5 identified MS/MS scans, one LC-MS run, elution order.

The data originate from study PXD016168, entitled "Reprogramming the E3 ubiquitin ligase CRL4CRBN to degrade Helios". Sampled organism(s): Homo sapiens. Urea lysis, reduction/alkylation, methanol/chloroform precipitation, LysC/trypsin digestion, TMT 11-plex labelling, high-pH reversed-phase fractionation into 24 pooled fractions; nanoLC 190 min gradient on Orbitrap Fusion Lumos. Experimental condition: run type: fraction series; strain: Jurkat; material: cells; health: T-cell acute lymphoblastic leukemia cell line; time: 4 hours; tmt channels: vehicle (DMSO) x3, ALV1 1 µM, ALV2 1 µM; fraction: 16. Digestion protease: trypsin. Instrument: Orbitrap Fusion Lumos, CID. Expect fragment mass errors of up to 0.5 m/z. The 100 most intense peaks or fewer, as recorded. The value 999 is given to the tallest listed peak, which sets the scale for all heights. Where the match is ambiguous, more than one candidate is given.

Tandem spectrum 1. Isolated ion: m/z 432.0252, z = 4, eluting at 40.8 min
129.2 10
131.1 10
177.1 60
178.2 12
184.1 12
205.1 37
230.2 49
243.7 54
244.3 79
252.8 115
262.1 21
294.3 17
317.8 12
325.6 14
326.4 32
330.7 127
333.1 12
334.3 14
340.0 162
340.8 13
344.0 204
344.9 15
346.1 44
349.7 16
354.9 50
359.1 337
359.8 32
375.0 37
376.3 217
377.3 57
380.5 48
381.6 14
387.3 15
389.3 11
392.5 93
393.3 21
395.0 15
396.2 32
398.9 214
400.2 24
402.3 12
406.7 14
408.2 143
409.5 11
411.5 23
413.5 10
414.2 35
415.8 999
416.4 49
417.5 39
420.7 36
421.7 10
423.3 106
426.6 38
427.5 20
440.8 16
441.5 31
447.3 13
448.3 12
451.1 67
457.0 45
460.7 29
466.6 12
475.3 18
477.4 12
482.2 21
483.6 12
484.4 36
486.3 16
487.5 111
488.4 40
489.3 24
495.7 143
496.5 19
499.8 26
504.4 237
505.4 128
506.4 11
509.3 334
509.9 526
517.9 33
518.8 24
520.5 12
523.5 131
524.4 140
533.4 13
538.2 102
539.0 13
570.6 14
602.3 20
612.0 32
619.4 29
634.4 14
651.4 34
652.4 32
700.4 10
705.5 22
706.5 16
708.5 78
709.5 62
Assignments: y1 (376.3) | y2 (504.4) | y2^2 (252.8) | y3 (651.4) | y4 (708.5) | y5^2 (423.3) | b2^2 (344.0) | b3^2 (392.5) | b5^2 (509.3) | b5^3 (340.0) | b6^2 (538.2) | b6^3 (359.1) | b7^3 (408.2) | y2-NH3 (487.5) | y1 iso1 (377.3) | y2-NH3 iso1 (488.4)
Likeliest peptide: (+229.16)-VK(+229.16)PPHGFQK(+229.16)
Estimated confidence: secure
Elemental formula: C73[13C]12H136N17[15N]3O17; Calculated monoisotopic mass: 1724.0706 Da; Precursor error: +0.6 ppm; Intensity explained: 36%; Cleavages seen: 7 of 8; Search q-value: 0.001; Observed mass: 1724.072 Da

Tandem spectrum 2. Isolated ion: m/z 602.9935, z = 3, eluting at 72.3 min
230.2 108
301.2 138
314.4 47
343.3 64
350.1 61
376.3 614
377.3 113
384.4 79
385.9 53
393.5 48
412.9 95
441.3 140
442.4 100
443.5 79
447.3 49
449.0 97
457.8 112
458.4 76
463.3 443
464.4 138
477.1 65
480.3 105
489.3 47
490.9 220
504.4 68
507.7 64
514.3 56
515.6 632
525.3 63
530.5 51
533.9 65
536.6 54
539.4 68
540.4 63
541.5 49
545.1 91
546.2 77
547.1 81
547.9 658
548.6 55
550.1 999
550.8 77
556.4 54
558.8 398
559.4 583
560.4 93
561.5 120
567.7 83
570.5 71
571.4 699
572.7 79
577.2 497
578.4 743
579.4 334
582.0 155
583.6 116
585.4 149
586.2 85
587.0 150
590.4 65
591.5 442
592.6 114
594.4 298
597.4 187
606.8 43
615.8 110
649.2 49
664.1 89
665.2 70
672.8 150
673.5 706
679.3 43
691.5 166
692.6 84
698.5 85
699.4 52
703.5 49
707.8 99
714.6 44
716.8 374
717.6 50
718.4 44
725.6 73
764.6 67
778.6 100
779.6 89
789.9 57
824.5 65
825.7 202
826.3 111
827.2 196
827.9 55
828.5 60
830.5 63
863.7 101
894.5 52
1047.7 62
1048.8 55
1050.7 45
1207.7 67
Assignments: y1 (376.3) | y2 (463.3) | y3 (578.4) | y4 (691.5) | y5 (778.6) | y6^2 (447.3) | b1 (343.3) | b2 (480.3) | b4 (698.5) | b6^2 (457.8) | b7^2 (515.6) | b8^2 (558.8) | b9^2 (615.8) | b10^2 (672.8) | b11^2 (716.8) | y9-H2O^2 (582.0) | b6-H2O^2 (449.0) | b8-H2O^2 (550.1) | b10-H2O^2 or y10^2 (664.1) | prec-H2O^3 (597.4) | y1 iso1 (377.3) | y2 iso1 (464.4) | y3 iso1 (579.4) | y4 iso1 (692.6)
Likeliest peptide: (+229.16)-LHFASEDSLDSK(+229.16)
Estimated confidence: secure
Elemental formula: C74[13C]8H129N17[15N]2O26; Calculated monoisotopic mass: 1805.9565 Da; Precursor error: +1.2 ppm; Intensity explained: 40%; Cleavages seen: 9 of 11; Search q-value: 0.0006; Observed mass: 1805.959 Da

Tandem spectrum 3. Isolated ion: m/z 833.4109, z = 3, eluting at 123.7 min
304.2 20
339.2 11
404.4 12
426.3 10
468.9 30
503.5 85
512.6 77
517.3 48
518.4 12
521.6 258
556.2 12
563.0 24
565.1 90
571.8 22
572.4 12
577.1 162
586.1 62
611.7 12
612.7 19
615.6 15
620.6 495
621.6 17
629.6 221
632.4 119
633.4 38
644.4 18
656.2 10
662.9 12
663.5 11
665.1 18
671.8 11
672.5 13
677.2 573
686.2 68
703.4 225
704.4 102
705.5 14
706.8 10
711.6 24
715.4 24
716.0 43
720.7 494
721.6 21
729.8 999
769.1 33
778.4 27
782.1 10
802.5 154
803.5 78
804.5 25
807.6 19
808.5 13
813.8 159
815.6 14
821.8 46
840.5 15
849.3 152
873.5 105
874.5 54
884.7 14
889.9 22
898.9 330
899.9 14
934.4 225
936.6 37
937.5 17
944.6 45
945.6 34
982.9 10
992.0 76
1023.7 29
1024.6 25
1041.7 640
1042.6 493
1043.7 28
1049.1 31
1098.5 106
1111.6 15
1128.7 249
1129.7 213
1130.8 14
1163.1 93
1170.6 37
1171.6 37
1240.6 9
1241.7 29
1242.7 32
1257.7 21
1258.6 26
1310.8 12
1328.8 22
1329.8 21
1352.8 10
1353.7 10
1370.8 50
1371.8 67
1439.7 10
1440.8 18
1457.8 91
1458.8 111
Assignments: y4 (517.3) | y5 (632.4) | y6 (703.4) | y7 (802.5) | y8 (873.5) | y9 (944.6) | y10 (1041.7) | y10^2 (521.6) | y11 (1128.7) | y11^2 (565.1) | y12 (1241.7) | y13 (1328.8) | b5 (936.6) | b5^2 (468.9) | b7 (1170.6) | b8 (1257.7) | b8^2 (629.6) | b9 (1370.8) | b10 (1457.8) | b10^2 (729.8) | b12^2 (813.8) | b13^2 (849.3) | b14^2 (898.9) | b15^2 (934.4) | b18^2 (1098.5) | y14-NH3 (1458.8) | b6-H2O^2 (503.5) | b7-H2O^2 (577.1) | b10-H2O^2 (720.7) | y4 iso1 (518.4) | y5 iso1 (633.4) | y6 iso1 (704.4) | y7 iso1 (803.5) | y8 iso1 (874.5) | b5 iso1 (937.5) | y9 iso1 (945.6) | y10 iso1 (1042.6) | y11 iso1 (1129.7) | y13 iso1 (1329.8)
Likeliest peptide: (+229.16)-HNYYESFSLSPAAVADNVER
Estimated confidence: secure
Elemental formula: C108[13C]4H165N28[15N]O36; Calculated monoisotopic mass: 2497.2077 Da; Precursor error: +1.3 ppm; Intensity explained: 72%; Cleavages seen: 12 of 19; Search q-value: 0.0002; Observed mass: 2497.211 Da

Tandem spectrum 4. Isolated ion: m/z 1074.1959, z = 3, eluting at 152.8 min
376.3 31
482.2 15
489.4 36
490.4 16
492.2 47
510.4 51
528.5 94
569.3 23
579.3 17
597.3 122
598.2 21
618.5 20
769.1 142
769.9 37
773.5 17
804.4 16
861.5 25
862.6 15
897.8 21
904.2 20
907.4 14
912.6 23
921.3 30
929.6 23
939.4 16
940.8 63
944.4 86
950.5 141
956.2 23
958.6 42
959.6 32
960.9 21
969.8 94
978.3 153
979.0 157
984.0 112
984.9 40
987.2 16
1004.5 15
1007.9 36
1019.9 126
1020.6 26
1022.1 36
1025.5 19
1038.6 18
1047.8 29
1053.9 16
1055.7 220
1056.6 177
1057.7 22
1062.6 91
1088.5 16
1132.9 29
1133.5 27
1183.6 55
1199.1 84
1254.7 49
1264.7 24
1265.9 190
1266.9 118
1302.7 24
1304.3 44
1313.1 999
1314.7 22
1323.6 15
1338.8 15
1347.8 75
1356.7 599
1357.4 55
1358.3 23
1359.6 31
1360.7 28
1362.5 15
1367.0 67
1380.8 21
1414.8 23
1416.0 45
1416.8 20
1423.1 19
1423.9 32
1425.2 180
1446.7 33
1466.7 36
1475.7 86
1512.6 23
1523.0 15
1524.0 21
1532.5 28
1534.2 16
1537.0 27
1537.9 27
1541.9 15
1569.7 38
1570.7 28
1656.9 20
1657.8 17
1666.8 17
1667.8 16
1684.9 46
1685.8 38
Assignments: y1 (376.3) | y2 (489.4) | y5 (861.5) | y6 (958.6) | y7 (1055.7) | y7^2 (528.5) | y9 (1265.9) | y10 (1380.8) | y11 (1537.0) | y11^2 (769.1) | y17^2 (1019.9) | y20^2 (1199.1) | y22^2 (1313.1) | y23^2 (1356.7) | y24^2 (1425.2) | y24^3 (950.5) | y25^2 (1475.7) | b5 (510.4) | b6 (597.3) | b11 (1183.6) | b12 (1254.7) | b15 (1512.6) | b16 (1569.7) | b17 (1684.9) | y24-H2O^3 (944.4) | b5-H2O (492.2) | b19-H2O^2 or b19-NH3^2 (969.8) | y16^2 or y25^3 (984.0) | y2 iso1 (490.4) | b6 iso1 (598.2) | y5 iso1 (862.6) | y6 iso1 (959.6) | y7 iso1 (1056.6) | y9 iso1 (1266.9) | y11 iso1 (1537.9) | b16 iso1 (1570.7) | b17 iso1 (1685.8)
Likeliest peptide: (+42.01)-SAATHSPMMQVASGNGDRDPLPPGWEIK(+229.16)
Estimated confidence: secure
Elemental formula: C136[13C]4H219N38[15N]O44S2; Calculated monoisotopic mass: 3219.5644 Da; Precursor error: +0.5 ppm; Intensity explained: 68%; Cleavages seen: 17 of 27; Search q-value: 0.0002; Observed mass: 3219.566 Da

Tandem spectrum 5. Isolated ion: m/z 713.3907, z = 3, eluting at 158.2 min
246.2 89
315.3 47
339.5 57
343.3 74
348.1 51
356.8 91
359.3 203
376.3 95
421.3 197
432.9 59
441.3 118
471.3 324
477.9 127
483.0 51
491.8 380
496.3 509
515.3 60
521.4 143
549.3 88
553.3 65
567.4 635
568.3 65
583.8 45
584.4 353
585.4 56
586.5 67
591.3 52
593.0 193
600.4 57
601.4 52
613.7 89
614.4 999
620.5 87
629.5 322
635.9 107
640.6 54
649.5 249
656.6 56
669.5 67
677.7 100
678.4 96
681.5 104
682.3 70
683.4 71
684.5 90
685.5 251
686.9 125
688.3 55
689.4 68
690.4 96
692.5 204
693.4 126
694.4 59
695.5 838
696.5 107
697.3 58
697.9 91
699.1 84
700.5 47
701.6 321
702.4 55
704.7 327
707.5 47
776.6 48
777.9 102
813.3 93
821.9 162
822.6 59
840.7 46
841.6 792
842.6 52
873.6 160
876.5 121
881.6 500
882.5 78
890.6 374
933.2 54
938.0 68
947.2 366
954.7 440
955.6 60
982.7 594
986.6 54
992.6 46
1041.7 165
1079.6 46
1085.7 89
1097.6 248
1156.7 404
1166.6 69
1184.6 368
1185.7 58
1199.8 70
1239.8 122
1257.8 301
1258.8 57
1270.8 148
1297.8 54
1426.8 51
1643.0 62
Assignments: y2 (246.2) | y3 (359.3) | y4 (496.3) | y5 (567.4) | y6 (695.5) | y7 (881.6) | y7^2 (441.3) | y8^2 (491.8) | y9 (1097.6) | y10 (1184.6) | y10^2 (593.0) | y11 (1297.8) | y11^2 (649.5) | y12 (1426.8) | b1 (343.3) | b2 (471.3) | b3 (584.4) | b4^2 (356.8) | b5 (841.6) | b5^2 (421.3) | b6 (954.7) | b6^2 (477.9) | b7 (1041.7) | b7^2 (521.4) | b8 (1156.7) | b9 (1257.8) | b9^2 (629.5) | b12 (1643.0) | b12^2 (821.9) | b13^2 (890.6) | b14^2 (947.2) | y10-H2O (1166.6) | b9-H2O (1239.8) | b9-H2O^2 (620.5) | a1 (315.3) | a4 (684.5) | y9^2 or y5-H2O (549.3) | b15^2 or y8 (982.7) | y5 iso1 (568.3) | b3 iso1 (585.4) | y6 iso1 (696.5) | b5 iso1 (842.6) | y7 iso1 (882.5) | b6 iso1 (955.6) | y10 iso1 (1185.7) | b9 iso1 (1258.8)
Likeliest peptide: (+229.16)-LQLQELSDTWQAHLAR
Estimated confidence: secure
Elemental formula: C92[13C]4H153N26[15N]O28; Calculated monoisotopic mass: 2137.1483 Da; Precursor error: +0.9 ppm; Intensity explained: 65%; Cleavages seen: 14 of 15; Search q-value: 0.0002; Observed mass: 2137.150 Da